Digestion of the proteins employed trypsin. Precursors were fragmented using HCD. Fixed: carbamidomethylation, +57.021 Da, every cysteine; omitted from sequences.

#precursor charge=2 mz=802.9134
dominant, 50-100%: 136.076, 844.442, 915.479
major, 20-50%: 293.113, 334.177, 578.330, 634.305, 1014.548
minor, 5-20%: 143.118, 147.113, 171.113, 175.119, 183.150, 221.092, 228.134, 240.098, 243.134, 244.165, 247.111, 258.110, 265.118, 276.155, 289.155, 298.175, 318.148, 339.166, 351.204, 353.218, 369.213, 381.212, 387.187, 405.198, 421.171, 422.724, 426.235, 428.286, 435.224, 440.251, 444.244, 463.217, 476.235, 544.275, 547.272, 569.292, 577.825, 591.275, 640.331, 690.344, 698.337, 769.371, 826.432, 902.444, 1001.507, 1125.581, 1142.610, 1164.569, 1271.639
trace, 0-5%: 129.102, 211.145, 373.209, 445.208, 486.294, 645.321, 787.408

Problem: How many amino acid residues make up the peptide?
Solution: 15 amino acid residues.

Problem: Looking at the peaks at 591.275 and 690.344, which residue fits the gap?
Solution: Subtraction gives 99.069, which matches the residue mass of valine (V) (99.068).

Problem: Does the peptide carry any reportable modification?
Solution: None to report.

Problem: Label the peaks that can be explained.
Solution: 147.113 = y1; 276.155 = y2; 405.198 = y3; 476.235 = y4; 547.272 = y5; 634.305 = y6; 844.442 = y8; 422.724 = y8^2; 915.479 = y9; 1014.548 = y10; 1142.610 = y11; 1271.639 = y12; 171.113 = b2; 334.177 = b3; 463.217 = b4; 591.275 = b5; 690.344 = b6; 129.102 = y1-H2O; 387.187 = y3-H2O; 826.432 = y8-H2O; 1125.581 = y11-NH3; 445.208 = b4-H2O; 143.118 = a2; 435.224 = a4; 183.150 = internal-PL-CO; 211.145 = internal-PL; 228.134 = internal-QV; 240.098 = internal-EQ-H2O; 258.110 = internal-EQ; 265.118 = internal-YE-CO; 293.113 = internal-YE; 298.175 = internal-PLS; 369.213 = internal-APLS; 421.171 = internal-YEQ; 440.251 = internal-PLSAA; 569.292 = internal-PLSAAE; 136.076 = imm. Y

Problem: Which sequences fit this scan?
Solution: GLYEQVAPLSAAEEK (prob. 0.99)

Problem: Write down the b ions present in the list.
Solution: b2, b3, b4, b5 and b6.

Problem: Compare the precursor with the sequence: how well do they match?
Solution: Expected m/z 802.9120; deviation +1.8 ppm.